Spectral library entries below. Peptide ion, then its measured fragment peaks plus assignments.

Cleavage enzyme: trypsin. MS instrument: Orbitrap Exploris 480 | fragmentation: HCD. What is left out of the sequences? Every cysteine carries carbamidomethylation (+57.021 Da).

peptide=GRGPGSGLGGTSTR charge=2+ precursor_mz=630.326
102.05 792
104.05 372
115.09 172
129.07 170
129.10 999
141.10 131
143.08 166
155.08 147
175.12 579 y1
187.07 489
197.10 369 b2-NH3
214.13 501 b2
219.08 186
232.11 414
247.08 160
258.11 184
259.14 143 y2-NH3
261.09 161
271.15 180 b3
329.19 180
376.12 121
430.25 142
487.75 153
492.74 125 b12²⁺
495.25 256 y11²⁺
501.75 208
514.76 132 y12-H2O²⁺
516.76 216
523.77 333 y12²⁺
530.26 166
537.27 126
566.28 135
578.29 311 y6
598.35 376
599.31 128
608.31 374
612.32 207
612.81 786
615.32 121
621.32 602 precursor-H2O²⁺
621.82 869 precursor-NH3²⁺
671.37 149
682.36 125 b8
742.41 125
748.40 246 y8
783.35 394
802.41 138
815.35 355
835.42 133 y9
897.45 153 b11
919.44 141
931.45 195
984.48 217 b12
989.50 260 y11
1002.49 314
1018.51 124
1046.52 748 y12
1057.53 135
1073.53 143
1085.53 184 b13
1103.55 125
1130.55 260
1131.55 286
1132.57 128
Conf.: 0.99